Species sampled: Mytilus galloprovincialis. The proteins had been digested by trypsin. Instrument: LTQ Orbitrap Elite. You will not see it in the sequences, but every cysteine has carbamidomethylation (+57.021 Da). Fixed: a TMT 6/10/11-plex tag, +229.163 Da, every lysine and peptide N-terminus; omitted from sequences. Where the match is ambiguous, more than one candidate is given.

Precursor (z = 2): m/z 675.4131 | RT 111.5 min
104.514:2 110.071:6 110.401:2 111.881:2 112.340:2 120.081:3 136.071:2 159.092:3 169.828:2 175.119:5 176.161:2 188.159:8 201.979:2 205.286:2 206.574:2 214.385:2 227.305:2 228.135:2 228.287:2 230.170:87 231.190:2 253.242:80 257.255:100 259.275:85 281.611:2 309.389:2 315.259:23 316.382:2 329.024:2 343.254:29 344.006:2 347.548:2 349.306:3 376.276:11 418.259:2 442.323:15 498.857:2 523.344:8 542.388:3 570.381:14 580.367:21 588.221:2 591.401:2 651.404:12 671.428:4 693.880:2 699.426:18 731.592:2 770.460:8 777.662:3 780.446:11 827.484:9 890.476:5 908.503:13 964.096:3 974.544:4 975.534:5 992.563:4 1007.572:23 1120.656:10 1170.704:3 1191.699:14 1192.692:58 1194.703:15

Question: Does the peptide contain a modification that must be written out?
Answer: No reportable modification.

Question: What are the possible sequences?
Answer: IVQEAGFK
Chance of being right: 99%

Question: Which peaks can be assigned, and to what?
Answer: [(376.28, "y1"), (523.34, "y2"), (580.37, "y3"), (651.40, "y4"), (780.45, "y5"), (908.50, "y6"), (1007.57, "y7"), (343.25, "b1"), (442.32, "b2"), (570.38, "b3"), (699.43, "b4"), (770.46, "b5"), (827.48, "b6"), (974.54, "b7"), (315.26, "a1"), (542.39, "a3"), (671.43, "a4"), (120.08, "imm(F)"), (230.17, "intact tag")]

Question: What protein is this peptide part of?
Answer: phosphoenolpyruvate mutase (MGAL_10B037203, A0A8B6HP01), residues 68 to 75.

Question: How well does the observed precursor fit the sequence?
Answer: The computed m/z is 675.4133; the error is therefore -0.3 ppm.

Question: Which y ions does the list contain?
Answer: y1, y2, y3, y4, y5, y6 and y7.

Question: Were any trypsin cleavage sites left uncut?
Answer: Missed sites: 0.